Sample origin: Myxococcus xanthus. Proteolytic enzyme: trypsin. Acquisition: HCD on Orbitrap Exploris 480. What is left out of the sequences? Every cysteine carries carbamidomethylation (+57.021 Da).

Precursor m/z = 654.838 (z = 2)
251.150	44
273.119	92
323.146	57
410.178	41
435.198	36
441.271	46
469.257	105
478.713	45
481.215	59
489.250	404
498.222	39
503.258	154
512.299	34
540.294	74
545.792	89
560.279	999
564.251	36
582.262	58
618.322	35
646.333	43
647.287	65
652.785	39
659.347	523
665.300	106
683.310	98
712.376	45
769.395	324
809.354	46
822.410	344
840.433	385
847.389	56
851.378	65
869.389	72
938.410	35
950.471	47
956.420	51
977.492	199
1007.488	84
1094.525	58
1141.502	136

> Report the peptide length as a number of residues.
A total of 12 residues.

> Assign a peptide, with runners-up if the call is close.
AFIHAGGTLHER, fairly confident

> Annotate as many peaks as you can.
y6 712.38
y7 769.40
y8 840.43
y9 977.49
y9(2+) 489.25
y10(2+) 545.79
b4 469.26
b5 540.29
a5 512.30
prec-NH3(2+) 646.33
internal IH 251.15
internal HAGG 323.15